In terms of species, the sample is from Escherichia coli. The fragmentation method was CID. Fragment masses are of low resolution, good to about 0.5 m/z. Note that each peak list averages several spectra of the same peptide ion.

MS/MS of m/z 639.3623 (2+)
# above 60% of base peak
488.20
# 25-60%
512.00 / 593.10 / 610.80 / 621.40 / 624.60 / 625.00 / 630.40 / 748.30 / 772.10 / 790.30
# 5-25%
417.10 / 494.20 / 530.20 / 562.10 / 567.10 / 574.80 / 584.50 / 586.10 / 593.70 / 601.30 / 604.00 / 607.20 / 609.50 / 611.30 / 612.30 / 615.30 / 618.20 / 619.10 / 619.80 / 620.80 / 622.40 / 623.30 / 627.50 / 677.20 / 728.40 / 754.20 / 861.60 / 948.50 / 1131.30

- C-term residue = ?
  Lysine (K).

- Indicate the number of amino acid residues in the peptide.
  11 residues.

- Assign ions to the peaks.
  y4 488.20 | y5 601.30 | y6 748.30 | y8 948.50 | b4 417.10 | b5 530.20 | b6 677.20 | b7 790.30 | precursor-H2O++ 630.40

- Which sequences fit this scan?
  {"DTLSLFLPMLK": "very high, 99%"}

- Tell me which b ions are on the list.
  b4, b5, b6 and b7.

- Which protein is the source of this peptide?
  HTH-type transcriptional regulator GadX (gadX, P37639), residues 57 to 67.

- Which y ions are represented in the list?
  y4, y5, y6 and y8.

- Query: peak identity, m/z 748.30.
  m/z 748.30 is assigned as y6, that is, the last 6 residues (FLPMLK), charge 1+.